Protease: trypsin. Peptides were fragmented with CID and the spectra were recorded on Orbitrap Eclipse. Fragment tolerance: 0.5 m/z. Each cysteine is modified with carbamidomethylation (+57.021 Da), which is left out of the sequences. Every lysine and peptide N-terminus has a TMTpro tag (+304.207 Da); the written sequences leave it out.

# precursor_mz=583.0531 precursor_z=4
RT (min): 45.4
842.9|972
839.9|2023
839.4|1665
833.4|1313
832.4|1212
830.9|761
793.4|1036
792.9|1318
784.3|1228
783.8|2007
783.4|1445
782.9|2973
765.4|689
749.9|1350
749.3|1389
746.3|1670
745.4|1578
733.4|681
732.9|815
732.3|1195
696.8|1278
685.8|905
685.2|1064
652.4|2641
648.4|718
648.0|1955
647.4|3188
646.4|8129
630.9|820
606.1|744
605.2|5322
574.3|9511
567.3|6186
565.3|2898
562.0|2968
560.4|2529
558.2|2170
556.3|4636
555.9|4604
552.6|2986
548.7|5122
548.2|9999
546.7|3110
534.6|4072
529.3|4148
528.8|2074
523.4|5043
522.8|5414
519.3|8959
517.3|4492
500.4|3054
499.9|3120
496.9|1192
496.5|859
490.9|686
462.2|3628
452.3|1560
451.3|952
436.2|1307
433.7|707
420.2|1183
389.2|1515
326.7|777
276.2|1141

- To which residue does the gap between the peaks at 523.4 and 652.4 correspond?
  Gap of 129.0 observed, consistent with residue mass 129.0 for glutamate (E).

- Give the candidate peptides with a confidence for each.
  1. M[Oxidation]AELTAHHTGQSVEQITR	99%

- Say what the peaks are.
  - 276.2: y2
- 326.7: b3^2
- 389.2: y3
- 433.7: b5^2
- 452.3: b1
- 517.3: y4
- 523.4: b2
- 529.3: b12^3
- 605.2: b14^3
- 646.4: y5
- 647.4: y5 M+1
- 648.0: b9-18^2 or b15^3
- 652.4: b3
- 685.8: b10^2 or b16^3
- 696.8: y12^2
- 732.3: y13^2
- 745.4: y6
- 749.3: b11^2
- 765.4: b4
- 782.9: y14^2
- 792.9: b12^2
- 832.4: y7
- 839.4: y15^2

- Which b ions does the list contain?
  b1, b2, b3, b4, b5, b11, b12 and b14.

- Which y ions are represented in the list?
  y2, y3, y4, y5, y6, y7, y12, y13, y14 and y15.

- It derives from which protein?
  ATP-dependent Clp protease proteolytic subunit (clpP, A0A291Q7J5), residues 151 to 168.

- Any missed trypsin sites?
  No missed sites.